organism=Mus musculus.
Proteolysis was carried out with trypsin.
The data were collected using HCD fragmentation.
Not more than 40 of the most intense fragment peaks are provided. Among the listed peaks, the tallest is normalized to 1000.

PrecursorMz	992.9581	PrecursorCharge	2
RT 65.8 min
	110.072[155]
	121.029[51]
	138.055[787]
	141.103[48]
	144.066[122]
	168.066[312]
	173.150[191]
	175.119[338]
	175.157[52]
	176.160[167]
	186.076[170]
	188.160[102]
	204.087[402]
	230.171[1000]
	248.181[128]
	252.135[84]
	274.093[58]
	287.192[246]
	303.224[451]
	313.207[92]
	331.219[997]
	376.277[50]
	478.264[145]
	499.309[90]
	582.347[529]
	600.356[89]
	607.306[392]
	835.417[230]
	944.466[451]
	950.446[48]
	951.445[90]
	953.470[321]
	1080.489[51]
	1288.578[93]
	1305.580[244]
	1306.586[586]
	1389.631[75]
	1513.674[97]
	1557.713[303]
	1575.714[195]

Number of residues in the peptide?
15 residues long.

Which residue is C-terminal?
Arginine, symbol R.

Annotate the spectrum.
175.119,y1
478.264,y4
607.306,y5
835.417,y7
950.446,y8
1305.580,y11
331.219,b1
499.309,b3
582.347,b4-H3PO4
303.224,a1
230.171,whole tag

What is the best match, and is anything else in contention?
1. [TMT6plex]-TPAT[Phospho]PEEDLDETTTR (prob. 99%)